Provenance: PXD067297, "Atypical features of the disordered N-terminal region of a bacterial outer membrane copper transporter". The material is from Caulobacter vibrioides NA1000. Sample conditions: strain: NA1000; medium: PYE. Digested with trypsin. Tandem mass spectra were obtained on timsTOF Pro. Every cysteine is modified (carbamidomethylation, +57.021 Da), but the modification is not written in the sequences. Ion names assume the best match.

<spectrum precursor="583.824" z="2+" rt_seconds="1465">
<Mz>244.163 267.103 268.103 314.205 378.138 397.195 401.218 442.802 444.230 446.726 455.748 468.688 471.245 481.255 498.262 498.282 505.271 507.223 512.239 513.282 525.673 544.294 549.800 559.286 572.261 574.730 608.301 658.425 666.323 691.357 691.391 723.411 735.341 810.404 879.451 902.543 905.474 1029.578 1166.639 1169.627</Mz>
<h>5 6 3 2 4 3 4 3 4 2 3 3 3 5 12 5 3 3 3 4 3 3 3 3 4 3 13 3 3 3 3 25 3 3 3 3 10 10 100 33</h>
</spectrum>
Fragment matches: 244.163 = y2 +PK; 658.425 = y6; 1029.578 = y9 +EQ(deam)I; 608.301 = b5; 810.404 = b7 +TT; 378.138 = b3-H2O; 397.195 = b7-NH3 2+; 905.474 = b8-H2O; 1166.639 = p
Match: HEQ(deam)IVTTLPK 98%
Mods: deamidation on Q3; Monoisotopic mass: 1165.6343 Da; Explained intensity: 48%; Bonds covered: 5 of 9; Observed mass: 1165.633 Da; Order not fixed by the main ion series: E2-I4, P9-K10